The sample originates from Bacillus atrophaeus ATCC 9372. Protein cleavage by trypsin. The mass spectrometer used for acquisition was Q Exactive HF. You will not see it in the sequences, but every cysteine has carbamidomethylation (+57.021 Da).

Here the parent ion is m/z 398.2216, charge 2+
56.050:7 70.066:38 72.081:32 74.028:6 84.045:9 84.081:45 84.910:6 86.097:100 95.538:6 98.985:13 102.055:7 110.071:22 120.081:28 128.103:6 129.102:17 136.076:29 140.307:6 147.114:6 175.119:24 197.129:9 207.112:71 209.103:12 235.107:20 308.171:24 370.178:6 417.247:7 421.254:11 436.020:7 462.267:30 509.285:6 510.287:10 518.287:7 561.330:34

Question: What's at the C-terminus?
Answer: The residue is arginine (R).

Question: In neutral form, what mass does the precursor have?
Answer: The expression (m/z − 1.00728) × 2 evaluates to 794.429 Da.

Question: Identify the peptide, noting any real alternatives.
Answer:
* SFVSSIR 85%

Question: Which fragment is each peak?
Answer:
175.119  y(1)
462.267  y(4)
561.330  y(5)
235.107  b(2)
207.112  a(2)
72.081  immonium V
86.097  immonium L/I
120.081  immonium F

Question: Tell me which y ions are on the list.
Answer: y1, y4 and y5.

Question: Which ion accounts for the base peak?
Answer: m/z 86.097 is due to immonium L/I, that is, the immonium ion of leucine or isoleucine.

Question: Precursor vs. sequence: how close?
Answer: A theoretical m/z of 398.2216 puts the error at 0.0 ppm.